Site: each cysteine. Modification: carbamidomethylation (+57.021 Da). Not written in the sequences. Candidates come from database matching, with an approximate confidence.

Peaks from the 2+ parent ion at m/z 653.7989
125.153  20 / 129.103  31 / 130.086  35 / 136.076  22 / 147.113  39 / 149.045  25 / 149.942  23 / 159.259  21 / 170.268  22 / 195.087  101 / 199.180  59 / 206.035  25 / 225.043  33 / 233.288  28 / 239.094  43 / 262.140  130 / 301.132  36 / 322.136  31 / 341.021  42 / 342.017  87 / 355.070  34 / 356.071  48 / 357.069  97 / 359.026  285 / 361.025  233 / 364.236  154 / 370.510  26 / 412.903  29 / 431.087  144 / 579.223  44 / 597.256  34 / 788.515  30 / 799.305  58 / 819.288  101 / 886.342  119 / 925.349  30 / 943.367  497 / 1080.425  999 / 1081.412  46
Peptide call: IIHGSGYSDDDK (near certain, 99%)
Chemical formula: C55H83N15O22
Calculated mass: 1305.5837 Da
Precursor mass error: -0.4 ppm
Bonds covered: 8 of 11
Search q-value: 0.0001
Neutral mass: 1305.583 Da
Order taken from the database: G6-Y7, S8-D10
Peak assignments: y1 147.11; y2 262.14; y5 579.22; y7 799.31; y8 886.34; y9 943.37; y10 1080.43; y11²⁺ 597.26; b3 364.24; y1-H2O 129.10; y1-NH3 130.09; y9-H2O 925.35; a2 199.18; int HG 195.09; imm. Y 136.08

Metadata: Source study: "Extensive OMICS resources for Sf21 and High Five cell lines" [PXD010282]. The study covers Spodoptera frugiperda and Trichoplusia ni. The protease here was trypsin. Note that fragments of known charge are reported as if singly charged.